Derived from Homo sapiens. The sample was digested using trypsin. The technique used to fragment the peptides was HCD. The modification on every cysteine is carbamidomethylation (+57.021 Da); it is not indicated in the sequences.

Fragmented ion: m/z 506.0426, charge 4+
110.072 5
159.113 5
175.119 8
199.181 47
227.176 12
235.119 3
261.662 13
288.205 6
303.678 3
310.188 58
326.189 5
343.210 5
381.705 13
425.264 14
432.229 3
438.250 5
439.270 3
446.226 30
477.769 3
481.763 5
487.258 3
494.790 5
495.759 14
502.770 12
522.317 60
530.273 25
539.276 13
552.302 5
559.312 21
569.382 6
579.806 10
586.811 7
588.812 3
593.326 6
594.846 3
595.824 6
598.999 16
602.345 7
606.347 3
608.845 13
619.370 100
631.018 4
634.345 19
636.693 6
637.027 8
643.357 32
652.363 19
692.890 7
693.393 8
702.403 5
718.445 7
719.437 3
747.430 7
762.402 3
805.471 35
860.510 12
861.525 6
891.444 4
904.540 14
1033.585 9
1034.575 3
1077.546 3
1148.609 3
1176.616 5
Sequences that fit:
  LLSVRPGHQEVSVPPHLR | 99%
Modifications: none; Chemical formula: C90H149N29O24; Calculated monoisotopic mass: 2020.1330 Da; Intensity explained: 69%; Bonds covered: 13 of 17; Organism: Homo sapiens; Observed mass: 2020.141 Da; Residues the ladder does not order: S3-R5, P6-H8
Fragment annotation:
110.072 5 imm H
159.113 5 ?
175.119 8 y1
199.181 47 a2
227.176 12 b2
235.119 3 internal-PH
261.662 13 y4^2
288.205 6 y2
303.678 3 ?
310.188 58 y5^2
326.189 5 ?
343.210 5 internal-SVR
381.705 13 ?
425.264 14 y3
432.229 3 ?
438.250 5 ?
439.270 3 ?
446.226 30 ?
477.769 3 y17^4
481.763 5 ?
487.258 3 ?
494.790 5 b9^2
495.759 14 ?
502.770 12 ?
522.317 60 y4
530.273 25 ?
539.276 13 ?
552.302 5 ?
559.312 21 b10^2
569.382 6 b5
579.806 10 ?
586.811 7 ?
588.812 3 ?
593.326 6 ?
594.846 3 ?
595.824 6 ?
598.999 16 y16^3
602.345 7 y5-17
606.347 3 ?
608.845 13 b11^2
619.370 100 y5
631.018 4 ?
634.345 19 ?
636.693 6 y17^3
637.027 8 y17^3 iso1
643.357 32 b12-18^2
652.363 19 b12^2
692.890 7 b13-18^2
693.393 8 b13-18^2 iso1
702.403 5 ?
718.445 7 y6
719.437 3 ?
747.430 7 ?
762.402 3 ?
805.471 35 y7
860.510 12 b8
861.525 6 ?
891.444 4 ?
904.540 14 y8
1033.585 9 y9
1034.575 3 ?
1077.546 3 ?
1148.609 3 ?
1176.616 5 ?